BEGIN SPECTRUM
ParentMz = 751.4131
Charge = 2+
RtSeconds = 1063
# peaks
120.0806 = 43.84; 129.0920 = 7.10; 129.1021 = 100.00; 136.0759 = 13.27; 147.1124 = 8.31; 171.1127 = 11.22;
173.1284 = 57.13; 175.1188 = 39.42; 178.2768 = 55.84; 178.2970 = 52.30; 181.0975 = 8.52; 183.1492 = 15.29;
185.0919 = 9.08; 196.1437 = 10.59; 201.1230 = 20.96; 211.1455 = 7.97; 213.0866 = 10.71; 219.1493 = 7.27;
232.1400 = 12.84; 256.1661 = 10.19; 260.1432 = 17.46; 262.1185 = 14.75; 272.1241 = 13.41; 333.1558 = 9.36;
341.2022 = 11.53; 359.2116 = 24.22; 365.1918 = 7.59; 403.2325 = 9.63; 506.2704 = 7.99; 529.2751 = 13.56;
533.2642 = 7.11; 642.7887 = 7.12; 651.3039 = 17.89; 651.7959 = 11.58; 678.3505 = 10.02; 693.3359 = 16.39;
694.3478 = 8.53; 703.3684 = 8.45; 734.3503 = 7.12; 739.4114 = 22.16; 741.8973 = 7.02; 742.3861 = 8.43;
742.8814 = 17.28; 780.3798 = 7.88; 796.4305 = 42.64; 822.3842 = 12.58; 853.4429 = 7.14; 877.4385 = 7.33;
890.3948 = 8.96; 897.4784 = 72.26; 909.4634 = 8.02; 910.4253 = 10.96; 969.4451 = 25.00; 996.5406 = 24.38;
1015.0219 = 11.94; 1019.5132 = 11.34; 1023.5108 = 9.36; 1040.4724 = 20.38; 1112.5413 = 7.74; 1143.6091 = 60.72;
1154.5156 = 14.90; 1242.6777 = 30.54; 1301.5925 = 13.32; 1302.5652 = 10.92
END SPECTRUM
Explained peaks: y9 = 897.4784 | y11 = 1143.6091 | imm. F = 120.0806 | y8 = 796.4305 | y1 = 175.1188 | y12 = 1242.6777 | y10 = 996.5406 | b3 = 359.2116 | y7 = 739.4114 | b2 = 260.1432 | y5 = 529.2751 | y2 = 232.1400 | b3-H2O = 341.2022 | b4 = 506.2704
Possible identities:
1. MKVFVTGPLPAEGR: firm, 99%
Mods: none
Elemental formula: C68H112N18O18S
Precursor error: -0.4 ppm
Share of listed intensity explained: 35%
Bond coverage: 9 of 13
Source protein: Glyoxylate reductase/hydroxypyruvate reductase (Grhpr, Q91Z53)
Location: 7-20
Taxon: Mus musculus
Observed mass: 1500.812 Da
Order not shown by the fragments: M1-K2, P8-L9, P10-E12

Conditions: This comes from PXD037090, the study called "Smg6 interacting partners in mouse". Organism of origin: Mus musculus. The digesting enzyme was trypsin. The fragmentation method was HCD, and the measurements were made on LTQ Orbitrap Elite.